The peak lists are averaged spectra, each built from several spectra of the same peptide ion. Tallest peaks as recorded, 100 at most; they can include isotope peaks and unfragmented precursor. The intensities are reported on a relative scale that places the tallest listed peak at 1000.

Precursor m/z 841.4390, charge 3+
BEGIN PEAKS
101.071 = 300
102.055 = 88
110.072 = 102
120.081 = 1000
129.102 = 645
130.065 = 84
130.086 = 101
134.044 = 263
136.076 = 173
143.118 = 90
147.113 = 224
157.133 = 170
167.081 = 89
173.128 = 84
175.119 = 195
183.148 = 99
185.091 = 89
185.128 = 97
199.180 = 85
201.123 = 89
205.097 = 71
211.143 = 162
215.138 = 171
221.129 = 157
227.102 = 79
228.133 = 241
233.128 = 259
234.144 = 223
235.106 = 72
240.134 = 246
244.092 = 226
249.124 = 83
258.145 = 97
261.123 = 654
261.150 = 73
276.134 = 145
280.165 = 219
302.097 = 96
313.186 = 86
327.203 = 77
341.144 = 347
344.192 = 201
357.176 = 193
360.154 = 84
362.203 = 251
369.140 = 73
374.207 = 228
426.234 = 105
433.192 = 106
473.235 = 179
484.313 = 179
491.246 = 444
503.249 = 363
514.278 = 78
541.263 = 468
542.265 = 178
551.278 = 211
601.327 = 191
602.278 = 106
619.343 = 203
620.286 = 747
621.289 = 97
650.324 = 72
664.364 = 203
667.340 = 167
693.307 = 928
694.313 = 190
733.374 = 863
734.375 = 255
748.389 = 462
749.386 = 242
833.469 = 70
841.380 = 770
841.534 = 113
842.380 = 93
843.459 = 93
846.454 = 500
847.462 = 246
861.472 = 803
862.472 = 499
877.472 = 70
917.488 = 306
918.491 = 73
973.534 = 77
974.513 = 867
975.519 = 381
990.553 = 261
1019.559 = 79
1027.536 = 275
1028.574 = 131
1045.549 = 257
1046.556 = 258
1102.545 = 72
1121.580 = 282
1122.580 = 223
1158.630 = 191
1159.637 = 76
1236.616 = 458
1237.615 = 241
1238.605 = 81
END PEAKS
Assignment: FTEKLELPSLQDFGALLEEQSK [0.99]
Mods: none; Elemental formula: C114H180N26O38; Calculated mass: 2521.2952 Da; Source protein: Pyruvate dehydrogenase E1 component (aceE, P0AFG8); Stretches of unproven order: F1-T2, E3-L5, P8-S9
What each peak is:
- 147.113: y_1
- 234.144: y_2
- 362.203: y_3
- 491.246: y_4
- 620.286: y_5
- 733.374: y_6
- 846.454: y_7
- 917.488: y_8
- 974.513: y_9
- 1121.580: y_10
- 1236.616: y_11
- 249.124: b_2
- 619.343: b_5
- 748.389: b_6
- 861.472: b_7
- 1045.549: b_9
- 1158.630: b_10
- 129.102: y_1-H2O
- 130.086: y_1-NH3
- 344.192: y_3-H2O
- 473.235: y_4-H2O
- 602.278: y_5-H2O
- 360.154: b_3-H2O
- 601.327: b_5-H2O
- 843.459: b_7-H2O
- 1027.536: b_9-H2O
- 514.278: b_9-H2O++
- 221.129: a_2
- 833.469: a_7
- 157.133: AL-CO internal
- 167.081: PS-H2O internal
- 173.128: SL-CO internal
- 183.148: LP-CO internal
- 185.091: PS internal
- 185.128: AL internal
- 201.123: SL internal
- 205.097: FG internal
- 211.143: LP internal
- 240.134: EK-H2O internal
- 244.092: QD internal
- 258.145: EK internal
- 276.134: FGA internal
- 357.176: LQD internal
- 426.234: PSLQ internal
- 484.313: KLEL internal
- 541.263: PSLQD internal
- 101.071: Imm-Q
- 102.055: Imm-E
- 120.081: Imm-F
- 542.265: PSLQD internal 13C
- 621.289: y_5 13C
- 734.375: y_6 13C
- 749.386: b_6 13C
- 847.462: y_7 13C
- 862.472: b_7 13C
- 918.491: y_8 13C
- 975.519: y_9 13C
- 1046.556: b_9 13C
- 1122.580: y_10 13C
- 1159.637: b_10 13C
- 1237.615: y_11 13C
- 1238.605: y_11 13C2

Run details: Organism: Escherichia coli. The data were collected using HCD fragmentation.